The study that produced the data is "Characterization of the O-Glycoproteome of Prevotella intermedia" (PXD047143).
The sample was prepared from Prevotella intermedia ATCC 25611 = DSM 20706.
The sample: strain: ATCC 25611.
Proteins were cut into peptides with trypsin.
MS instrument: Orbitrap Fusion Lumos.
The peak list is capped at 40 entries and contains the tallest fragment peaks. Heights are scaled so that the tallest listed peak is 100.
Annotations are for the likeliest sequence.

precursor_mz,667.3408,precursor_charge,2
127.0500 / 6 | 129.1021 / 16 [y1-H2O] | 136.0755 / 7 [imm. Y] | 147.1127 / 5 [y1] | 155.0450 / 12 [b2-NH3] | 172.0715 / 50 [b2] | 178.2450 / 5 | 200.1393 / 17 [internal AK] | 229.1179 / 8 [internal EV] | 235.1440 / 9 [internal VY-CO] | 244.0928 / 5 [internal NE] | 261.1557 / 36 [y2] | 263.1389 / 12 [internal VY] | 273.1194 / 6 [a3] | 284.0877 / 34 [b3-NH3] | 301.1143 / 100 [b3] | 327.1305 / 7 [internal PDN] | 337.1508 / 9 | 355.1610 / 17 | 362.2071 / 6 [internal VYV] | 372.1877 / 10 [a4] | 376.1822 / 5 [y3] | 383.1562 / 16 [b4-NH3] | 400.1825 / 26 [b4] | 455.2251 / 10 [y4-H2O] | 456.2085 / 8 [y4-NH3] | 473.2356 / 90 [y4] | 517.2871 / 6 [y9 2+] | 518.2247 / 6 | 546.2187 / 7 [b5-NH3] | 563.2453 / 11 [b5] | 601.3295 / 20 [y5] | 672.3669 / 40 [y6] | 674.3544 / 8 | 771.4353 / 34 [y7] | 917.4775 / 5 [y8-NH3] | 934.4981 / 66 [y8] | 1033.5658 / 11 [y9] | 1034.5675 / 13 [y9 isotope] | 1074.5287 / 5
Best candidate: GNEVYVAKPDNK (0.99)
Mods: none
Share of listed intensity explained: 92%
Residues whose order the peaks leave open: G1-N2